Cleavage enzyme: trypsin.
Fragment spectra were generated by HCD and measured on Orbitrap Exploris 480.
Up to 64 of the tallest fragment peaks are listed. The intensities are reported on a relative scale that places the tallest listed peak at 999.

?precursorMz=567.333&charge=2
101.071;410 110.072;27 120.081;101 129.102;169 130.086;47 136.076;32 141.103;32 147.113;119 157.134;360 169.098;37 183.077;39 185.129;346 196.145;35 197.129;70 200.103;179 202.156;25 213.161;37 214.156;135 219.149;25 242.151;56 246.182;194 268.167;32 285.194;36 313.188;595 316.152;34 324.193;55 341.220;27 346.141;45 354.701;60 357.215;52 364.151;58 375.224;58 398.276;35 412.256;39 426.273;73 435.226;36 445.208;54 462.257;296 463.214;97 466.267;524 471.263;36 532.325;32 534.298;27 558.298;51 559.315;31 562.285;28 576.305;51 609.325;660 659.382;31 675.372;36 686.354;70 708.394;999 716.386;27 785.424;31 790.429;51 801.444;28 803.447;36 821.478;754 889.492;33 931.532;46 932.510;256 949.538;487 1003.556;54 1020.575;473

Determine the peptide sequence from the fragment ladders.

The precursor ion at m/z 567.333 carries charge 2+, so its neutral mass is 1132.651 Da.

y ladder from the C-terminus, baseline water + proton = 19.018:
y1 147.113: +128.095 = K
y2 246.182: +99.069 = V
y3 375.224: +129.042 = E
y4 462.257: +87.033 = S
y5 609.325: +147.068 = F
y6 708.394: +99.069 = V
y7 821.478: +113.084 = L/I
y8 949.538: +128.060 = Q
y9 1020.575: +71.037 = A
Spacing between the final y ion and MH+: 113.08 = L/I

From a start of one proton (1.007), the b ions read from the N-terminal end:
b2 185.129: +184.122 = a mass that would fit A + L/I
b3 313.188: +128.059 = Q
b4 426.273: +113.085 = L/I

Match: IAQIVFSEVK, calculated mass 1132.649 Da. The mass differences alone cannot distinguish L from I.

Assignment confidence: 99%
Interpreted peaks: 708.394 [y6], 821.478 [y7], 609.325 [y5], 313.188 [b3], 466.267 [y8-H2O²⁺], 949.538 [y8], 1020.575 [y9], 101.071 [immonium Q], 157.134 [a2], 185.129 [b2], 462.257 [y4], 932.510 [y8-NH3], 246.182 [y2], 200.103 [internal AQ], 129.102 [y1-H2O], 214.156 [internal QI-CO], 147.113 [y1], 120.081 [immonium F], 426.273 [b4], 354.701 [y6²⁺], 375.224 [y3], 364.151 [internal FSE], 242.151 [internal QI], 1003.556 [y9-NH3], 357.215 [y3-H2O], 130.086 [y1-NH3], 931.532 [y8-H2O], 346.141 [internal FSE-H2O], 412.256 [internal AQIV], 213.161 [internal IV], 285.194 [a3], 398.276 [a4], 316.152 [internal SEV], 341.220 [internal QIV]